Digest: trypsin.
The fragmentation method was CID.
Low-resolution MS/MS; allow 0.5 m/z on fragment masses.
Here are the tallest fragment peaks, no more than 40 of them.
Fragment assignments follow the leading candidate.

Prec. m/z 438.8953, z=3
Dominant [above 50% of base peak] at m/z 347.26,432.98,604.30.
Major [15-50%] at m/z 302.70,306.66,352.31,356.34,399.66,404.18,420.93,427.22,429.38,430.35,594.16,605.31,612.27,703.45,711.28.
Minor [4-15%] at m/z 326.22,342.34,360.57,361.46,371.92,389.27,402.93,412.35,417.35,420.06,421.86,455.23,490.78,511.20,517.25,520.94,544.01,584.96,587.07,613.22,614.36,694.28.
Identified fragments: 517.25 -> y4 | 604.30 -> y5 +S | 302.70 -> y5^2+ | 703.45 -> y6 +V | 352.31 -> y6^2+ | 402.93 -> y7^2+ +T | 511.20 -> b4 | 612.27 -> b5 +T | 306.66 -> b5^2+ | 711.28 -> b6 +V | 356.34 -> b6^2+ | 399.66 -> b7^2+ +S | 520.94 -> b9^2+ +EL | 584.96 -> b10^2+ +Q | 347.26 -> b6-H2O^2+ | 455.23 -> b8-H2O^2+ | 432.98 -> p-H2O^3+ | 605.31 -> y5 M+1 | 613.22 -> b5 M+1
Leading candidate: HIEMTVSELQK
Confidence in the match: 0.99
Modified residues: none
Calculated monoisotopic mass: 1313.6649 Da
Precursor error: -0.7 ppm
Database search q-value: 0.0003
Neutral mass: 1313.664 Da
Stretches of unproven order: H1-M4, E8-L9